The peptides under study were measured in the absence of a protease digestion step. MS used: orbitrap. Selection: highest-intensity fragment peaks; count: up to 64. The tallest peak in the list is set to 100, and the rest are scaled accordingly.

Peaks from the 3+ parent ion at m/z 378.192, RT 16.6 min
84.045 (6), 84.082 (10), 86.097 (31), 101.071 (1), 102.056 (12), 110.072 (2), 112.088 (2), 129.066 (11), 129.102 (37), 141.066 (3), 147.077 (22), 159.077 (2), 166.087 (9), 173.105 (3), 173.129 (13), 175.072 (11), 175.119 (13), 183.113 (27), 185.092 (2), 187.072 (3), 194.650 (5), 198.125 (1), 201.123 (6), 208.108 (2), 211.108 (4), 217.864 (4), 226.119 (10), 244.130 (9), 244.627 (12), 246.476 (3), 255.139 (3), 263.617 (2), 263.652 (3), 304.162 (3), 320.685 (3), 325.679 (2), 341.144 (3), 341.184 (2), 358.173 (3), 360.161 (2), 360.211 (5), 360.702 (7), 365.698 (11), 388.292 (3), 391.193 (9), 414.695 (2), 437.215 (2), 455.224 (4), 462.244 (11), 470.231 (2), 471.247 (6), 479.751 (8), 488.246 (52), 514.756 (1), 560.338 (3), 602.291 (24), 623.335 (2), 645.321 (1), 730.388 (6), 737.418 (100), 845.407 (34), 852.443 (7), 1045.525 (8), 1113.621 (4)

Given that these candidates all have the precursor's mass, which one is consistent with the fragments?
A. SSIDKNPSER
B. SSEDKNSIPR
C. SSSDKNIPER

A fits best. How many b and y ions does each candidate match? 13 for A, 4 for B and 5 for C.

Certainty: 99%
Fragment matches: 84.05 [immonium E-H2O] | 84.08 [immonium K-NH3] | 86.10 [immonium L/I] | 102.06 [immonium E] | 112.09 [immonium R-NH3] | 147.08 [a2] | 173.13 [int. SI-CO] | 175.07 [b2] | 175.12 [y1] | 183.11 [int. SI-H2O] | 185.09 [int. PS] | 201.12 [int. SI] | 244.13 [int. DK] | 244.63 [y4++] | 304.16 [y2] | 358.17 [int. DKN] | 365.70 [y6++] | 391.19 [y3] | 414.70 [y7-NH3++] | 455.22 [int. DKNP] | 470.23 [y4-H2O] | 479.75 [y8++] | 488.25 [y4] | 514.76 [y9-NH3++] | 602.29 [y5] | 645.32 [b6] | 730.39 [y6] | 845.41 [y7] | 1045.53 [y9]